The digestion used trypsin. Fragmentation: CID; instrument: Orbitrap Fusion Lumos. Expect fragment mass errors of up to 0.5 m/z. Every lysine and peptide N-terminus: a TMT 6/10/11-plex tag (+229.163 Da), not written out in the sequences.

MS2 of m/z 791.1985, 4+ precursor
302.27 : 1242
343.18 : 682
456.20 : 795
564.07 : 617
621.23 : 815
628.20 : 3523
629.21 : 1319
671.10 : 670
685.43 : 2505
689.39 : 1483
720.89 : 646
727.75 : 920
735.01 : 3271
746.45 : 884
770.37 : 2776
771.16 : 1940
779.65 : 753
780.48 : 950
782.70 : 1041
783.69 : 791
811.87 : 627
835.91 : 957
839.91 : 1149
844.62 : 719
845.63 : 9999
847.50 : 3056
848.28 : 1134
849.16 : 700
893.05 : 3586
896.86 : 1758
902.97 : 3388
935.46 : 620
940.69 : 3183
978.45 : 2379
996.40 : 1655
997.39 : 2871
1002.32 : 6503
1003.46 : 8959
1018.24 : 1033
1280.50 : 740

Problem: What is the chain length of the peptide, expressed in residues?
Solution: Length: 23 residues.

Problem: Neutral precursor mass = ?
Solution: Take the m/z, subtract 1.00728, multiply what remains by 4, and you get 3160.765 Da.

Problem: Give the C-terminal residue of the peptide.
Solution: Arginine, symbol R.

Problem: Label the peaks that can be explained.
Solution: {"y3^2 +AKR": 302.27, "y10^2": 689.39, "y11^2 +N": 746.45, "y12^2 +M": 811.87, "y13^2 +A": 847.50, "y16^2 +NQV": 1018.24, "y19^3 +AAK": 845.63, "y21^3 +GD": 902.97, "y22^3 +I": 940.69, "b1 +L": 343.18, "b2 +I": 456.20, "b4 +GD": 628.20, "b8^2": 621.23, "b9^2 +Q": 685.43, "b10^2 +V": 735.01, "b12^2 +AM": 835.91, "b13^2 +N": 893.05, "b6 or b11^2": 770.37, "y14^2 or y21-H2O^3": 896.86, "b4 M+1": 629.21}

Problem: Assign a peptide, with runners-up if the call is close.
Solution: LIGDAAKNQVAMNPTNTVFDAKR
Est. probability: 99%
Not ruled out: none

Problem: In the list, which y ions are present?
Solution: y3, y10, y11, y12, y13, y16, y19, y21 and y22.

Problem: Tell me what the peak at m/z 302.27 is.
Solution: The peak at m/z 302.27 belongs to y3^2, i.e. the last 3 residues (AKR), charge 2+.

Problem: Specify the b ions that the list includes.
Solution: b1, b2, b4, b8, b9, b10, b12 and b13.